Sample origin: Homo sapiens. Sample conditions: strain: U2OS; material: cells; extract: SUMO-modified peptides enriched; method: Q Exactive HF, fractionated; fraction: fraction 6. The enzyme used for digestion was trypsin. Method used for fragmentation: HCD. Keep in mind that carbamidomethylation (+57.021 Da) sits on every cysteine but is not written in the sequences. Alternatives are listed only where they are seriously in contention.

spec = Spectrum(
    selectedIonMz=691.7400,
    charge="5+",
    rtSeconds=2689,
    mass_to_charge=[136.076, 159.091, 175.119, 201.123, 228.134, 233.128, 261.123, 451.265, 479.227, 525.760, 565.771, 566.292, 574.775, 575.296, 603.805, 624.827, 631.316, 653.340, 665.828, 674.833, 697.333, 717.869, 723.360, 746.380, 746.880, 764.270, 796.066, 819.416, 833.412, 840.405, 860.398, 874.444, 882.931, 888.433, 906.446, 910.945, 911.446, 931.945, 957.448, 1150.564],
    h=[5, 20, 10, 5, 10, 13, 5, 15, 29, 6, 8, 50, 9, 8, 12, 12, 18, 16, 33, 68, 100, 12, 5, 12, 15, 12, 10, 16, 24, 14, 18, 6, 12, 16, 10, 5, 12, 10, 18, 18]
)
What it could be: {"ISPHRNPTAASESPFSPPHPYINPYMDYIR": 0.90}
Monoisotopic mass: 3453.6564 Da
Precursor mass error: +2.1 ppm
Matched intensity: 67%
Bond coverage: 12 of 29
Residues whose order the peaks leave open: I1-S2, P3-E12, P17-N23, Y28-I29
Assigned peaks:
175.119  y1
451.265  y3
566.292  y4
697.333  y5
860.398  y6
957.448  y7
479.227  y7++
888.433  y14++
931.945  y15++
201.123  b2
631.316  b12++
674.833  b13++
723.360  b14++
840.405  b16++
833.412  b23+++
665.828  b13-H2O++
228.134  internal-IN
233.128  internal-PY-CO
261.123  internal-PY
136.076  imm Y